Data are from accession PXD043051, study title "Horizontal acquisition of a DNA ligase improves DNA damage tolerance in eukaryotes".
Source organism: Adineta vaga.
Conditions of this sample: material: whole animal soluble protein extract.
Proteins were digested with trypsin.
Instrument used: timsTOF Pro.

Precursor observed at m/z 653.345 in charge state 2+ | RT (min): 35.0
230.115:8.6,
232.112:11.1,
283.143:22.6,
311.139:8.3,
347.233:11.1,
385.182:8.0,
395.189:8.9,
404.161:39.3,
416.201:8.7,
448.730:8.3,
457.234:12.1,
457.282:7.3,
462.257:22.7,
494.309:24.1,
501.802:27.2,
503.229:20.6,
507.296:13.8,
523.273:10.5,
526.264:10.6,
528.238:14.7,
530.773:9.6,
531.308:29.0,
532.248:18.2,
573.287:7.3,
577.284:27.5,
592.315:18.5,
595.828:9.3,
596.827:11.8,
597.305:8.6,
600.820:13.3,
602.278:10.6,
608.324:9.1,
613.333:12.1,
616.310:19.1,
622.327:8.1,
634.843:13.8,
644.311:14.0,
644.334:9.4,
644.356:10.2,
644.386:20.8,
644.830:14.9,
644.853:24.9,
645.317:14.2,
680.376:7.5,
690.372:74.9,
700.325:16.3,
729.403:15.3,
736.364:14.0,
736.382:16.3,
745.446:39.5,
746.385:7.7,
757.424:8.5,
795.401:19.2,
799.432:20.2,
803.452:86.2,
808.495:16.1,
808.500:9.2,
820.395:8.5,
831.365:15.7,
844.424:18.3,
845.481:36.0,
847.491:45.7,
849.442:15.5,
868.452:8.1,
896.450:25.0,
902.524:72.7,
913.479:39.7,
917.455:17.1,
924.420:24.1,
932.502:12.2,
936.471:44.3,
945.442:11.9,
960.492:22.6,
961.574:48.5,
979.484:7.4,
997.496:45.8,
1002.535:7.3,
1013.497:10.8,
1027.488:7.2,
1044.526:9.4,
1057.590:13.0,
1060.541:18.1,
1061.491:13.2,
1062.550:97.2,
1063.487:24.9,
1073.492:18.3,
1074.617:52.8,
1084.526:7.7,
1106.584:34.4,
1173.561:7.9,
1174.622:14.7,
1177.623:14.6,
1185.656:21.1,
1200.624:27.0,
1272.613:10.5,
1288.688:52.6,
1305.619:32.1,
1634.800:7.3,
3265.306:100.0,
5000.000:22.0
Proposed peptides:
1. DKC(cam)VIIDDSIK	0.99
Order not shown by the fragments: S9-K11
Peak identities: {"y9": 1062.550, "y7": 803.452, "y6": 690.372, "y8": 902.524, "b3": 404.161, "y5": 577.284, "y4": 462.257, "b4": 503.229, "b5": 616.310, "b7": 844.424, "b6": 729.403, "parent-NH3²⁺": 644.830, "y3": 347.233, "y9-NH3²⁺": 523.273, "parent-H2O²⁺": 644.334, "y10²⁺": 595.828}